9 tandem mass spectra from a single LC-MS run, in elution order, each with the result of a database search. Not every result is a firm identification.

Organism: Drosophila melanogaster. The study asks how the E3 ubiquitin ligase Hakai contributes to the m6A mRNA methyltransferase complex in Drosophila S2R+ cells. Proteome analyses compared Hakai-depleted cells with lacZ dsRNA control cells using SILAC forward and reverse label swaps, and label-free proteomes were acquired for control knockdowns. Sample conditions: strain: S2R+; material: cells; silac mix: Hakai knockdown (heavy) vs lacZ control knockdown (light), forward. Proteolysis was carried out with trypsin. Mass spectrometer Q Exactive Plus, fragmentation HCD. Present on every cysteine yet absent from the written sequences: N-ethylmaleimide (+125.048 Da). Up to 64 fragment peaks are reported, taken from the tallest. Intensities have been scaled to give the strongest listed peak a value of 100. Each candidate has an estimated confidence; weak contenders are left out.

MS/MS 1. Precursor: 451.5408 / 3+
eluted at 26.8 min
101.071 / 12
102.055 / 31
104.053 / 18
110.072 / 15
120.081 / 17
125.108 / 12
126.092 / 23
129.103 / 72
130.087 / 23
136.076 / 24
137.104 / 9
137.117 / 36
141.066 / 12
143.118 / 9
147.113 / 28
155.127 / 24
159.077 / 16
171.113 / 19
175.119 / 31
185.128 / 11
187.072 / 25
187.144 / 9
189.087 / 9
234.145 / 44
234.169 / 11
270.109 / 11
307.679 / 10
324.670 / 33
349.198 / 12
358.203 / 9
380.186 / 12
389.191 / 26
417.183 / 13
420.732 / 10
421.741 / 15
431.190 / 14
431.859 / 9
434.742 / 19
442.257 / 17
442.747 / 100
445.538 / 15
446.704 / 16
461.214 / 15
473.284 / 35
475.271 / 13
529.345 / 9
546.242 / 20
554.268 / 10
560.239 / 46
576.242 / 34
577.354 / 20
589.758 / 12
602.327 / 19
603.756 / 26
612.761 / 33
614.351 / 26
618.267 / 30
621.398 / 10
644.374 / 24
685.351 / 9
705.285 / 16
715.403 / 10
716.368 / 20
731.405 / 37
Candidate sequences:
  (ac)-RFDDEERESK - likely
Peak annotations:
101.071 / 12 [unknown]
102.055 / 31 [Imm-E]
104.053 / 18 [unknown]
110.072 / 15 [unknown]
120.081 / 17 [Imm-F]
125.108 / 12 [unknown]
126.092 / 23 [unknown]
129.103 / 72 [y1-H2O+]
130.087 / 23 [y1-NH3+]
136.076 / 24 [unknown]
137.104 / 9 [unknown]
137.117 / 36 [unknown]
141.066 / 12 [unknown]
143.118 / 9 [unknown]
147.113 / 28 [y1+]
155.127 / 24 [unknown]
159.077 / 16 [unknown]
171.113 / 19 [unknown]
175.119 / 31 [unknown]
185.128 / 11 [unknown]
187.072 / 25 [unknown]
187.144 / 9 [unknown]
189.087 / 9 [unknown]
234.145 / 44 [y2+]
234.169 / 11 [unknown]
270.109 / 11 [unknown]
307.679 / 10 [unknown]
324.670 / 33 [y5++]
349.198 / 12 [unknown]
358.203 / 9 [unknown]
380.186 / 12 [y6-H2O++]
389.191 / 26 [y6++]
417.183 / 13 [unknown]
420.732 / 10 [unknown]
421.741 / 15 [unknown]
431.190 / 14 [unknown]
431.859 / 9 [unknown]
434.742 / 19 [unknown]
442.257 / 17 [unknown]
442.747 / 100 [unknown]
445.538 / 15 [prec-H2O+++]
446.704 / 16 [y7++]
461.214 / 15 [b3+]
473.284 / 35 [unknown]
475.271 / 13 [unknown]
529.345 / 9 [unknown]
546.242 / 20 [unknown]
554.268 / 10 [unknown]
560.239 / 46 [b8++]
576.242 / 34 [b4+]
577.354 / 20 [unknown]
589.758 / 12 [unknown]
602.327 / 19 [unknown]
603.756 / 26 [b9++]
612.761 / 33 [unknown]
614.351 / 26 [unknown]
618.267 / 30 [unknown]
621.398 / 10 [unknown]
644.374 / 24 [unknown]
685.351 / 9 [unknown]
705.285 / 16 [b5+]
715.403 / 10 [unknown]
716.368 / 20 [unknown]
731.405 / 37 [unknown]

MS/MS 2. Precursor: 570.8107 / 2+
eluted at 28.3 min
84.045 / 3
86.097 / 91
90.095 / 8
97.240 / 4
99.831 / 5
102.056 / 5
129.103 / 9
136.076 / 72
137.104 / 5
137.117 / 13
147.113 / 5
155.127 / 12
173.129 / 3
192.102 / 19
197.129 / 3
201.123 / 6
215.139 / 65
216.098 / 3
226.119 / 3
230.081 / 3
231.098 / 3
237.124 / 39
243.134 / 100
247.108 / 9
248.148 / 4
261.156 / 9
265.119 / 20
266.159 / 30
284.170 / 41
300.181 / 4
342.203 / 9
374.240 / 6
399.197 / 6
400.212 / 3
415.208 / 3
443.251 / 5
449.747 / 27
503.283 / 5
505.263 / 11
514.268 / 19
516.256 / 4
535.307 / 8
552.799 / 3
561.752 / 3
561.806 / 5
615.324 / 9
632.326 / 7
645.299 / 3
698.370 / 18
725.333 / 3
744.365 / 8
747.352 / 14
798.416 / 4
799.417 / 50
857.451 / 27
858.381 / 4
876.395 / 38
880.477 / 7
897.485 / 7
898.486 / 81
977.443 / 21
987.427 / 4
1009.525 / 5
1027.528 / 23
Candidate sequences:
  IEVTYK(+8)DEK(+8) - near certain
Bond coverage: 8 of 8
Protein match: Heat shock 70 kDa protein cognate 4 (Hsc70-4, P11147)
Peak annotations:
84.045 / 3 [Imm-E-H2O]
86.097 / 91 [Imm-L/I]
90.095 / 8 [unknown]
97.240 / 4 [unknown]
99.831 / 5 [unknown]
102.056 / 5 [Imm-E]
129.103 / 9 [unknown]
136.076 / 72 [Imm-Y]
137.104 / 5 [unknown]
137.117 / 13 [y1-H2O+]
147.113 / 5 [unknown]
155.127 / 12 [y1+]
173.129 / 3 [int. VT-CO]
192.102 / 19 [unknown]
197.129 / 3 [unknown]
201.123 / 6 [int. VT]
215.139 / 65 [a2+]
216.098 / 3 [unknown]
226.119 / 3 [unknown]
230.081 / 3 [unknown]
231.098 / 3 [unknown]
237.124 / 39 [int. TY-CO]
243.134 / 100 [b2+]
247.108 / 9 [int. TY-H2O]
248.148 / 4 [unknown]
261.156 / 9 [unknown]
265.119 / 20 [int. TY]
266.159 / 30 [y2-H2O+]
284.170 / 41 [y2+]
300.181 / 4 [int. YK(+8)]
342.203 / 9 [b3+]
374.240 / 6 [unknown]
399.197 / 6 [y3+]
400.212 / 3 [y6++]
415.208 / 3 [int. YK(+8)D]
443.251 / 5 [b4+]
449.747 / 27 [y7++]
503.283 / 5 [unknown]
505.263 / 11 [y8-H2O++]
514.268 / 19 [y8++]
516.256 / 4 [int. TYK(+8)D]
535.307 / 8 [y4+]
552.799 / 3 [unknown]
561.752 / 3 [unknown]
561.806 / 5 [prec-H2O++]
615.324 / 9 [unknown]
632.326 / 7 [unknown]
645.299 / 3 [unknown]
698.370 / 18 [y5+]
725.333 / 3 [unknown]
744.365 / 8 [unknown]
747.352 / 14 [unknown]
798.416 / 4 [unknown]
799.417 / 50 [y6+]
857.451 / 27 [b7+]
858.381 / 4 [unknown]
876.395 / 38 [unknown]
880.477 / 7 [y7-H2O+]
897.485 / 7 [unknown]
898.486 / 81 [y7+]
977.443 / 21 [unknown]
987.427 / 4 [unknown]
1009.525 / 5 [y8-H2O+]
1027.528 / 23 [y8+]

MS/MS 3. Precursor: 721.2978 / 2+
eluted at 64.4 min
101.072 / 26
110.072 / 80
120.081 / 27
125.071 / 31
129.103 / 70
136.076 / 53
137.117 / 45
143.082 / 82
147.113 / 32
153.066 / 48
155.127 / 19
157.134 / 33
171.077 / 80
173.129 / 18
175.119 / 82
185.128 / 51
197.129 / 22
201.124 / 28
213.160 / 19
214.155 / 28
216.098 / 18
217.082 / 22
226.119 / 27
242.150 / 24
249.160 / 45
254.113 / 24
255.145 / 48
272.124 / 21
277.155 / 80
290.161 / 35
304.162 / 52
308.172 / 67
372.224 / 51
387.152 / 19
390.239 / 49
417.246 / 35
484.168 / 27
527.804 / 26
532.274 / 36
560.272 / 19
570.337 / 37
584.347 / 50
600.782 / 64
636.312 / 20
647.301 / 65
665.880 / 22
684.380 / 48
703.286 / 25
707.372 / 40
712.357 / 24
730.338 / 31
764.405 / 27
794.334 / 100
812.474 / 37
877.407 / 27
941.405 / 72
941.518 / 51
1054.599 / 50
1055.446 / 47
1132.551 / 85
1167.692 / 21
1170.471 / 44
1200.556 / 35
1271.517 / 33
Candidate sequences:
  (ac)-GATDNFM(ox)DDIER - likely
Peak annotations:
101.072 / 26 [unknown]
110.072 / 80 [unknown]
120.081 / 27 [Imm-F]
125.071 / 31 [unknown]
129.103 / 70 [unknown]
136.076 / 53 [unknown]
137.117 / 45 [unknown]
143.082 / 82 [a2+]
147.113 / 32 [unknown]
153.066 / 48 [b2-H2O+]
155.127 / 19 [unknown]
157.134 / 33 [unknown]
171.077 / 80 [b2+]
173.129 / 18 [unknown]
175.119 / 82 [y1+]
185.128 / 51 [unknown]
197.129 / 22 [unknown]
201.124 / 28 [unknown]
213.160 / 19 [unknown]
214.155 / 28 [unknown]
216.098 / 18 [unknown]
217.082 / 22 [unknown]
226.119 / 27 [unknown]
242.150 / 24 [unknown]
249.160 / 45 [unknown]
254.113 / 24 [b3-H2O+]
255.145 / 48 [unknown]
272.124 / 21 [b3+]
277.155 / 80 [unknown]
290.161 / 35 [unknown]
304.162 / 52 [y2+]
308.172 / 67 [unknown]
372.224 / 51 [unknown]
387.152 / 19 [b4+]
390.239 / 49 [unknown]
417.246 / 35 [y3+]
484.168 / 27 [b5-NH3+]
527.804 / 26 [unknown]
532.274 / 36 [y4+]
560.272 / 19 [unknown]
570.337 / 37 [unknown]
584.347 / 50 [unknown]
600.782 / 64 [unknown]
636.312 / 20 [unknown]
647.301 / 65 [y5+]
665.880 / 22 [unknown]
684.380 / 48 [unknown]
703.286 / 25 [unknown]
707.372 / 40 [unknown]
712.357 / 24 [unknown]
730.338 / 31 [y6-CH4SO+]
764.405 / 27 [unknown]
794.334 / 100 [y6+]
812.474 / 37 [unknown]
877.407 / 27 [y7-CH4SO+]
941.405 / 72 [y7+]
941.518 / 51 [unknown]
1054.599 / 50 [unknown]
1055.446 / 47 [y8+]
1132.551 / 85 [unknown]
1167.692 / 21 [unknown]
1170.471 / 44 [y9+]
1200.556 / 35 [unknown]
1271.517 / 33 [y10+]

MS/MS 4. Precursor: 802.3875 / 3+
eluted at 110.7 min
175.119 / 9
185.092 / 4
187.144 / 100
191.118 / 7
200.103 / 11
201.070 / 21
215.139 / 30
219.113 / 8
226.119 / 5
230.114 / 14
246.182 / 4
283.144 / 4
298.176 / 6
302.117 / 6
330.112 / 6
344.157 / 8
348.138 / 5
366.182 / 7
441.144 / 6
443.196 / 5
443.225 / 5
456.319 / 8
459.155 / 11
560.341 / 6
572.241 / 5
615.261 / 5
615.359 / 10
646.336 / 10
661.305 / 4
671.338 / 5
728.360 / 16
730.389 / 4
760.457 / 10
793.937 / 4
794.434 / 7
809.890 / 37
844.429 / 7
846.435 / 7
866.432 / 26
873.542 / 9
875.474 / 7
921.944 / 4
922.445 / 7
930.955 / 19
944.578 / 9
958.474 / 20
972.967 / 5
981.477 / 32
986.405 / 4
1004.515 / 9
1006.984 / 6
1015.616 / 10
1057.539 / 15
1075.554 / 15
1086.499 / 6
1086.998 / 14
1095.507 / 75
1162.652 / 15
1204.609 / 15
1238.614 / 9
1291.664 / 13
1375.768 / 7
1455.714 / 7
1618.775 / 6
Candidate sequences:
  TLCTEIYGGHFVNNDNNLVR as its M+1 isotope - near certain
Bond coverage: 14 of 19
Protein match: Complex I assembly factor Egm, mitochondrial (Egm, Q5U117)
Peak annotations:
175.119 / 9 [y1+]
185.092 / 4 [unknown]
187.144 / 100 [a2+]
191.118 / 7 [unknown]
200.103 / 11 [unknown]
201.070 / 21 [unknown]
215.139 / 30 [b2+]
219.113 / 8 [unknown]
226.119 / 5 [unknown]
230.114 / 14 [unknown]
246.182 / 4 [unknown]
283.144 / 4 [unknown]
298.176 / 6 [unknown]
302.117 / 6 [int. CT-CO]
330.112 / 6 [int. CT]
344.157 / 8 [unknown]
348.138 / 5 [unknown]
366.182 / 7 [unknown]
441.144 / 6 [int. CTE-H2O]
443.196 / 5 [b3+]
443.225 / 5 [unknown]
456.319 / 8 [unknown]
459.155 / 11 [int. CTE]
560.341 / 6 [unknown]
572.241 / 5 [int. LCTE]
615.261 / 5 [unknown]
615.359 / 10 [y5+]
646.336 / 10 [unknown]
661.305 / 4 [unknown]
671.338 / 5 [y11++]
728.360 / 16 [y13++]
730.389 / 4 [y6+]
760.457 / 10 [unknown]
793.937 / 4 [unknown]
794.434 / 7 [unknown]
809.890 / 37 [y14++]
844.429 / 7 [y7+]
846.435 / 7 [unknown]
866.432 / 26 [y15++]
873.542 / 9 [unknown]
875.474 / 7 [unknown]
921.944 / 4 [y16-H2O++]
922.445 / 7 [y16-NH3++]
930.955 / 19 [y16++]
944.578 / 9 [unknown]
958.474 / 20 [y8+]
972.967 / 5 [y17-NH3++]
981.477 / 32 [y17++]
986.405 / 4 [unknown]
1004.515 / 9 [unknown]
1006.984 / 6 [unknown]
1015.616 / 10 [unknown]
1057.539 / 15 [y9+]
1075.554 / 15 [unknown]
1086.499 / 6 [y18-H2O++]
1086.998 / 14 [y18-NH3++]
1095.507 / 75 [y18++]
1162.652 / 15 [unknown]
1204.609 / 15 [y10+]
1238.614 / 9 [unknown]
1291.664 / 13 [unknown]
1375.768 / 7 [unknown]
1455.714 / 7 [y13+]
1618.775 / 6 [y14+]

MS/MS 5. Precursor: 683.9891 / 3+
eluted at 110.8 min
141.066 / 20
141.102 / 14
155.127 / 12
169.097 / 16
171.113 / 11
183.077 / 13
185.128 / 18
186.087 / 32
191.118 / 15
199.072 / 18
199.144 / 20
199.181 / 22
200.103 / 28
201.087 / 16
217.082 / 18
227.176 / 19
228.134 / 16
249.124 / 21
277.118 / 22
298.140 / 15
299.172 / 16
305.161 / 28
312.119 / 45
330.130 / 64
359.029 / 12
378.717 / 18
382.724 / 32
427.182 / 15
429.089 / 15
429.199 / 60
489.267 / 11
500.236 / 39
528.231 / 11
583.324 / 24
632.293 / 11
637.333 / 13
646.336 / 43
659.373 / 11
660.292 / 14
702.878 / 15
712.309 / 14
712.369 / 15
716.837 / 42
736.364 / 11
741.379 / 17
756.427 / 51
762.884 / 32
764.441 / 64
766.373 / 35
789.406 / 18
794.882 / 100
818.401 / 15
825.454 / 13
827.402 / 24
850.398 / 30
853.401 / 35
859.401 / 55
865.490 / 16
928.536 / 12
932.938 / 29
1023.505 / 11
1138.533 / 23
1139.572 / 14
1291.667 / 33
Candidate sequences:
  GGAFEGVIDDHVSPFGYM(ox)K(+8) - very likely
Bond coverage: 8 of 18
Protein match: AT21416p (Past1, Q8T8W3)
Peak annotations:
141.066 / 20 [unknown]
141.102 / 14 [unknown]
155.127 / 12 [y1+]
169.097 / 16 [unknown]
171.113 / 11 [unknown]
183.077 / 13 [unknown]
185.128 / 18 [unknown]
186.087 / 32 [b3+]
191.118 / 15 [unknown]
199.072 / 18 [unknown]
199.144 / 20 [unknown]
199.181 / 22 [unknown]
200.103 / 28 [unknown]
201.087 / 16 [unknown]
217.082 / 18 [unknown]
227.176 / 19 [unknown]
228.134 / 16 [unknown]
249.124 / 21 [unknown]
277.118 / 22 [unknown]
298.140 / 15 [unknown]
299.172 / 16 [unknown]
305.161 / 28 [unknown]
312.119 / 45 [unknown]
330.130 / 64 [unknown]
359.029 / 12 [unknown]
378.717 / 18 [unknown]
382.724 / 32 [unknown]
427.182 / 15 [unknown]
429.089 / 15 [unknown]
429.199 / 60 [unknown]
489.267 / 11 [unknown]
500.236 / 39 [unknown]
528.231 / 11 [unknown]
583.324 / 24 [unknown]
632.293 / 11 [unknown]
637.333 / 13 [unknown]
646.336 / 43 [unknown]
659.373 / 11 [unknown]
660.292 / 14 [y11++]
702.878 / 15 [unknown]
712.309 / 14 [unknown]
712.369 / 15 [unknown]
716.837 / 42 [y12++]
736.364 / 11 [unknown]
741.379 / 17 [unknown]
756.427 / 51 [unknown]
762.884 / 32 [y14-CH4SO++]
764.441 / 64 [unknown]
766.373 / 35 [y6+]
789.406 / 18 [y7-CH4SO+]
794.882 / 100 [y14++]
818.401 / 15 [unknown]
825.454 / 13 [unknown]
827.402 / 24 [y15-CH4SO++]
850.398 / 30 [y15-H2O++]
853.401 / 35 [y7+]
859.401 / 55 [y15++]
865.490 / 16 [unknown]
928.536 / 12 [unknown]
932.938 / 29 [y16++]
1023.505 / 11 [unknown]
1138.533 / 23 [unknown]
1139.572 / 14 [unknown]
1291.667 / 33 [unknown]

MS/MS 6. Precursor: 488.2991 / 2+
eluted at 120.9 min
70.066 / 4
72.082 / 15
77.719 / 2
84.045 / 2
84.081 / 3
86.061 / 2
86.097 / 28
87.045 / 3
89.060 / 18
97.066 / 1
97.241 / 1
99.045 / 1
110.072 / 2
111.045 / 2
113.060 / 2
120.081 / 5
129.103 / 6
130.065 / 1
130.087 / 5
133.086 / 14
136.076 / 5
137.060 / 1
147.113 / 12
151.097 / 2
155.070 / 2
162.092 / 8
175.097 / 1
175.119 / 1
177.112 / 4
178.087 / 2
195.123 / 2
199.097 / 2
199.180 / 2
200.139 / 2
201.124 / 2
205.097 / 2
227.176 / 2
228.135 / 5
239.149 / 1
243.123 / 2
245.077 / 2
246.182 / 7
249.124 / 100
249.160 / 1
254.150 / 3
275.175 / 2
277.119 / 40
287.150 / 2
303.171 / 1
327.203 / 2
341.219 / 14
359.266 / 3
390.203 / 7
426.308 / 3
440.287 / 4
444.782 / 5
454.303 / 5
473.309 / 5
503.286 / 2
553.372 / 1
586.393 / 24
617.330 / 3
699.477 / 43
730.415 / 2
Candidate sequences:
  (+26)-SYILNIVK - toss-up
Peak annotations:
70.066 / 4 [unknown]
72.082 / 15 [Imm-V]
77.719 / 2 [unknown]
84.045 / 2 [unknown]
84.081 / 3 [Imm-K-NH3]
86.061 / 2 [a1+]
86.097 / 28 [Imm-L/I]
87.045 / 3 [unknown]
89.060 / 18 [unknown]
97.066 / 1 [unknown]
97.241 / 1 [unknown]
99.045 / 1 [unknown]
110.072 / 2 [unknown]
111.045 / 2 [unknown]
113.060 / 2 [unknown]
120.081 / 5 [unknown]
129.103 / 6 [y1-H2O+]
130.065 / 1 [unknown]
130.087 / 5 [y1-NH3+]
133.086 / 14 [unknown]
136.076 / 5 [Imm-Y]
137.060 / 1 [unknown]
147.113 / 12 [y1+]
151.097 / 2 [unknown]
155.070 / 2 [unknown]
162.092 / 8 [unknown]
175.097 / 1 [unknown]
175.119 / 1 [unknown]
177.112 / 4 [unknown]
178.087 / 2 [unknown]
195.123 / 2 [unknown]
199.097 / 2 [unknown]
199.180 / 2 [int. IL-CO]
200.139 / 2 [int. LN-CO]
201.124 / 2 [unknown]
205.097 / 2 [unknown]
227.176 / 2 [int. IL]
228.135 / 5 [int. LN]
239.149 / 1 [unknown]
243.123 / 2 [unknown]
245.077 / 2 [unknown]
246.182 / 7 [y2+]
249.124 / 100 [a2+]
249.160 / 1 [unknown]
254.150 / 3 [unknown]
275.175 / 2 [unknown]
277.119 / 40 [b2+]
287.150 / 2 [unknown]
303.171 / 1 [unknown]
327.203 / 2 [int. NIV]
341.219 / 14 [int. ILN]
359.266 / 3 [y3+]
390.203 / 7 [b3+]
426.308 / 3 [unknown]
440.287 / 4 [int. LNIV]
444.782 / 5 [unknown]
454.303 / 5 [int. ILNI]
473.309 / 5 [y4+]
503.286 / 2 [b4+]
553.372 / 1 [unknown]
586.393 / 24 [y5+]
617.330 / 3 [b5+]
699.477 / 43 [y6+]
730.415 / 2 [b6+]

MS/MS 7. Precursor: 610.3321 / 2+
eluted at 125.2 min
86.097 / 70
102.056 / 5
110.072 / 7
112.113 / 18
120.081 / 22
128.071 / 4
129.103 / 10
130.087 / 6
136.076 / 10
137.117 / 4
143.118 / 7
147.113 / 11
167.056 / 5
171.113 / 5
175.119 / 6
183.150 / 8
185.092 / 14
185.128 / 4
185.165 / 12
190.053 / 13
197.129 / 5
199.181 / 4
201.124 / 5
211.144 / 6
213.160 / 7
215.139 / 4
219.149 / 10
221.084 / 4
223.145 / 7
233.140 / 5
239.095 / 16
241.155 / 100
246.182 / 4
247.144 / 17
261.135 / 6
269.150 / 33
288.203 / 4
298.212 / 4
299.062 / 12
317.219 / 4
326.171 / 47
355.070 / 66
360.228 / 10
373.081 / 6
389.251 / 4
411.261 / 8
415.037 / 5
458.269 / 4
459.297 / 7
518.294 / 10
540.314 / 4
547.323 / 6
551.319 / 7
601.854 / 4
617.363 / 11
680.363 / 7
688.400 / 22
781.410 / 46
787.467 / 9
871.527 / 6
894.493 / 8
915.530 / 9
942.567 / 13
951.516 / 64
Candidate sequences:
  (+26)-ELGITESFAVK - very likely
Bond coverage: 8 of 10
Protein match: T-complex protein 1 subunit beta (CCT2, Q9W392)
Peak annotations:
86.097 / 70 [Imm-L/I]
102.056 / 5 [Imm-E]
110.072 / 7 [unknown]
112.113 / 18 [unknown]
120.081 / 22 [Imm-F]
128.071 / 4 [a1+]
129.103 / 10 [y1-H2O+]
130.087 / 6 [y1-NH3+]
136.076 / 10 [unknown]
137.117 / 4 [unknown]
143.118 / 7 [int. LG-CO]
147.113 / 11 [y1+]
167.056 / 5 [unknown]
171.113 / 5 [int. LG]
175.119 / 6 [unknown]
183.150 / 8 [unknown]
185.092 / 14 [unknown]
185.128 / 4 [unknown]
185.165 / 12 [unknown]
190.053 / 13 [unknown]
197.129 / 5 [int. IT-H2O]
199.181 / 4 [unknown]
201.124 / 5 [unknown]
211.144 / 6 [unknown]
213.160 / 7 [unknown]
215.139 / 4 [int. IT]
219.149 / 10 [unknown]
221.084 / 4 [unknown]
223.145 / 7 [unknown]
233.140 / 5 [unknown]
239.095 / 16 [unknown]
241.155 / 100 [a2+]
246.182 / 4 [y2+]
247.144 / 17 [unknown]
261.135 / 6 [unknown]
269.150 / 33 [b2+]
288.203 / 4 [unknown]
298.212 / 4 [unknown]
299.062 / 12 [unknown]
317.219 / 4 [y3+]
326.171 / 47 [b3+]
355.070 / 66 [unknown]
360.228 / 10 [unknown]
373.081 / 6 [unknown]
389.251 / 4 [unknown]
411.261 / 8 [unknown]
415.037 / 5 [unknown]
458.269 / 4 [unknown]
459.297 / 7 [unknown]
518.294 / 10 [unknown]
540.314 / 4 [unknown]
547.323 / 6 [unknown]
551.319 / 7 [y5+]
601.854 / 4 [unknown]
617.363 / 11 [unknown]
680.363 / 7 [y6+]
688.400 / 22 [unknown]
781.410 / 46 [y7+]
787.467 / 9 [unknown]
871.527 / 6 [unknown]
894.493 / 8 [y8+]
915.530 / 9 [unknown]
942.567 / 13 [unknown]
951.516 / 64 [y9+]

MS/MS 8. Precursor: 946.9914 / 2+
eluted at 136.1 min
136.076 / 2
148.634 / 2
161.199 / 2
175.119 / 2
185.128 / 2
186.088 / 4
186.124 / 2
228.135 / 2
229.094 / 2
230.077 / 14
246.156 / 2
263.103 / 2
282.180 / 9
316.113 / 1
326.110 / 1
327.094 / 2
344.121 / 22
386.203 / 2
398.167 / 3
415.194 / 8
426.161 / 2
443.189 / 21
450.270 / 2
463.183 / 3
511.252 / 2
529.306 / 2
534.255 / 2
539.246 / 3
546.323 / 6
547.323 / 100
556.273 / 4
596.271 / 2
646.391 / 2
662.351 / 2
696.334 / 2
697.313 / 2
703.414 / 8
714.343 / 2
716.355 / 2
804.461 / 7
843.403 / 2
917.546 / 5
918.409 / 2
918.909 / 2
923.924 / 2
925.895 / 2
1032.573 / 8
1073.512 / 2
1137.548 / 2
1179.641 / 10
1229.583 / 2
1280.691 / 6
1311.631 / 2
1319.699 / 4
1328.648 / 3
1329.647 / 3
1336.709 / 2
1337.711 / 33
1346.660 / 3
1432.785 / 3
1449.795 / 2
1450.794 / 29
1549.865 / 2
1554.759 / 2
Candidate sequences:
  DNNVLGTFDLTGVPPAPR(+10) - near certain
Bond coverage: 15 of 17
Protein match: Heat shock protein 68 (Hsp68, O97125)
Peak annotations:
136.076 / 2 [unknown]
148.634 / 2 [unknown]
161.199 / 2 [unknown]
175.119 / 2 [unknown]
185.128 / 2 [y1+]
186.088 / 4 [unknown]
186.124 / 2 [unknown]
228.135 / 2 [unknown]
229.094 / 2 [int. NN]
230.077 / 14 [b2+]
246.156 / 2 [unknown]
263.103 / 2 [int. FD]
282.180 / 9 [y2+]
316.113 / 1 [unknown]
326.110 / 1 [b3-H2O+]
327.094 / 2 [b3-NH3+]
344.121 / 22 [b3+]
386.203 / 2 [unknown]
398.167 / 3 [unknown]
415.194 / 8 [a4+]
426.161 / 2 [b4-NH3+]
443.189 / 21 [b4+]
450.270 / 2 [y4+]
463.183 / 3 [unknown]
511.252 / 2 [unknown]
529.306 / 2 [unknown]
534.255 / 2 [unknown]
539.246 / 3 [b5-NH3+]
546.323 / 6 [unknown]
547.323 / 100 [y5+]
556.273 / 4 [b5+]
596.271 / 2 [b6-NH3+]
646.391 / 2 [y6+]
662.351 / 2 [unknown]
696.334 / 2 [b7-H2O+]
697.313 / 2 [b7-NH3+]
703.414 / 8 [y7+]
714.343 / 2 [b7+]
716.355 / 2 [unknown]
804.461 / 7 [y8+]
843.403 / 2 [b8-H2O+]
917.546 / 5 [y9+]
918.409 / 2 [unknown]
918.909 / 2 [unknown]
923.924 / 2 [unknown]
925.895 / 2 [unknown]
1032.573 / 8 [y10+]
1073.512 / 2 [unknown]
1137.548 / 2 [unknown]
1179.641 / 10 [y11+]
1229.583 / 2 [b12-H2O+]
1280.691 / 6 [y12+]
1311.631 / 2 [unknown]
1319.699 / 4 [y13-H2O+]
1328.648 / 3 [b13-H2O+]
1329.647 / 3 [b13-H2O+ isotope]
1336.709 / 2 [unknown]
1337.711 / 33 [y13+]
1346.660 / 3 [b13+]
1432.785 / 3 [y14-H2O+]
1449.795 / 2 [unknown]
1450.794 / 29 [y14+]
1549.865 / 2 [y15+]
1554.759 / 2 [unknown]

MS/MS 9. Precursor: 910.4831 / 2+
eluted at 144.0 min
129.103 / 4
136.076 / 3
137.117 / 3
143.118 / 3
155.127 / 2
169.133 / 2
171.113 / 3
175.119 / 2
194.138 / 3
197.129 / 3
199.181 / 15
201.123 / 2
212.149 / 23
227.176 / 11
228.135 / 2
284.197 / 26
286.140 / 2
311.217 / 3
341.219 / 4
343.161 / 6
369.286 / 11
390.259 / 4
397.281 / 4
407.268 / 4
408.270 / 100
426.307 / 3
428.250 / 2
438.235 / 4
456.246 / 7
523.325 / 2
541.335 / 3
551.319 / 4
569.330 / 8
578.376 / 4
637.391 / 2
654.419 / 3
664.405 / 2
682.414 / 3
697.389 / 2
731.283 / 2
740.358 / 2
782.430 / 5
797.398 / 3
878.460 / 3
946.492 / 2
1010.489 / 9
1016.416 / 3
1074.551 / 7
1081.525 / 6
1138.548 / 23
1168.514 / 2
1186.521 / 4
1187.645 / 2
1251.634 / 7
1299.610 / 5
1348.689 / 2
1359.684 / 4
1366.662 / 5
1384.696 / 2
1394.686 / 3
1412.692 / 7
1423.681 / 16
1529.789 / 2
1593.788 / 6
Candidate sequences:
  ILGLGDLGACGM(ox)GIPVGK(+8) - near certain
Bond coverage: 15 of 17
Protein match: Malic enzyme (Men-b, E1JIZ4)
Peak annotations:
129.103 / 4 [unknown]
136.076 / 3 [unknown]
137.117 / 3 [y1-H2O+]
143.118 / 3 [int. LG-CO]
155.127 / 2 [y1+]
169.133 / 2 [int. PV-CO]
171.113 / 3 [int. LG]
175.119 / 2 [unknown]
194.138 / 3 [y2-H2O+]
197.129 / 3 [int. PV]
199.181 / 15 [a2+]
201.123 / 2 [unknown]
212.149 / 23 [y2+]
227.176 / 11 [b2+]
228.135 / 2 [int. GLG]
284.197 / 26 [b3+]
286.140 / 2 [int. LGD]
311.217 / 3 [y3+]
341.219 / 4 [int. LGLG]
343.161 / 6 [int. GLGD]
369.286 / 11 [a4+]
390.259 / 4 [y4-H2O+]
397.281 / 4 [b4+]
407.268 / 4 [unknown]
408.270 / 100 [y4+]
426.307 / 3 [unknown]
428.250 / 2 [unknown]
438.235 / 4 [unknown]
456.246 / 7 [unknown]
523.325 / 2 [unknown]
541.335 / 3 [a6+]
551.319 / 4 [b6-H2O+]
569.330 / 8 [b6+]
578.376 / 4 [y6+]
637.391 / 2 [unknown]
654.419 / 3 [a7+]
664.405 / 2 [b7-H2O+]
682.414 / 3 [b7+]
697.389 / 2 [unknown]
731.283 / 2 [unknown]
740.358 / 2 [unknown]
782.430 / 5 [y8+]
797.398 / 3 [y16++]
878.460 / 3 [unknown]
946.492 / 2 [y9-CH4SO+]
1010.489 / 9 [y9+]
1016.416 / 3 [unknown]
1074.551 / 7 [y11-CH4SO+]
1081.525 / 6 [y10+]
1138.548 / 23 [y11+]
1168.514 / 2 [unknown]
1186.521 / 4 [unknown]
1187.645 / 2 [unknown]
1251.634 / 7 [y12+]
1299.610 / 5 [b13+]
1348.689 / 2 [b14-CH4SO+]
1359.684 / 4 [y14-CH4SO+]
1366.662 / 5 [y13+]
1384.696 / 2 [a14+]
1394.686 / 3 [b14-H2O+]
1412.692 / 7 [b14+]
1423.681 / 16 [y14+]
1529.789 / 2 [y16-CH4SO+]
1593.788 / 6 [y16+]